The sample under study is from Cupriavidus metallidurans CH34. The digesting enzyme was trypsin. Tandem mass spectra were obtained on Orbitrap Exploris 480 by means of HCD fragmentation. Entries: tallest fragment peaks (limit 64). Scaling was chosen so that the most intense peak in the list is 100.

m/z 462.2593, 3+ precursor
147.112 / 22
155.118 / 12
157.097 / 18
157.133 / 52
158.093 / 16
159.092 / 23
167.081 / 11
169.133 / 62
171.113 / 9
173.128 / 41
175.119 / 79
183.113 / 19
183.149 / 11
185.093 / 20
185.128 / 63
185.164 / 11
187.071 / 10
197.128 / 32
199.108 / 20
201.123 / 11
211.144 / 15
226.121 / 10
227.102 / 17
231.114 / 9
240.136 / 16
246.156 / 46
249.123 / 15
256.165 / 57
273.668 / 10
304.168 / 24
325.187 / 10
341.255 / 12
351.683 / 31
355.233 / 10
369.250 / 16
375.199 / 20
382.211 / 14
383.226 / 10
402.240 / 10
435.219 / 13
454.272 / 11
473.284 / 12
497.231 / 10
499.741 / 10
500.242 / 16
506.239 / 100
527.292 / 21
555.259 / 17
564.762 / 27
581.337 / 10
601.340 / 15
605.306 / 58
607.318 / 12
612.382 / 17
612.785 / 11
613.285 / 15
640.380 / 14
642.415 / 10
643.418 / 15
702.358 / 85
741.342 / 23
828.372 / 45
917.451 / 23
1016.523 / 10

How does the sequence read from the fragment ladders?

Precursor m/z 462.2593 at 3+ works out to 1383.756 Da neutral mass.

Beginning at water plus a proton (19.018), read the y ions from the C-terminus:
y1 175.119: +156.101 = R
y2 246.156: +71.037 = A
y3 375.199: +129.043 = E
y4 506.239: +131.040 = M
y5 605.306: +99.067 = V
y6 702.358: +97.052 = P
y ion 917.451: +215.093 = a gap that may be N + T, or Q + S (this step gives no order)
y ion 1016.523: +99.072 = V
Intact peptide (MH+) less the final y ion: 368.24 = residues left unassigned

Here is the b series, read from the N-terminus and starting from a proton (1.007):
b2 185.128: +184.121 = a gap that may be A + L/I (this step gives no order)
b3 256.165: +71.037 = A
b4 369.250: +113.085 = L/I

What the steps support is {184.121}ALV{215.093}PVMEAR; they leave the rest open. Read L as L or I.

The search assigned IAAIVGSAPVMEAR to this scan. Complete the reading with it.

- IA: calculated 184.121, observed 184.121
- GSA: calculated 215.091, observed 215.093
Total: 1383.754 Da calculated, 1383.756 Da from the precursor.

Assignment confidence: very strong
What each peak is:
* 157.10 = int VG
* 157.13 = a2
* 158.09 = y1-NH3
* 169.13 = int PV-CO
* 175.12 = y1
* 185.13 = b2
* 197.13 = int PV
* 231.11 = int VM
* 246.16 = y2
* 256.17 = b3
* 341.26 = a4
* 351.68 = y6++
* 355.23 = int AAIV
* 369.25 = b4
* 375.20 = y3
* 506.24 = y4
* 605.31 = y5
* 702.36 = y6
* 917.45 = y9
* 1016.52 = y10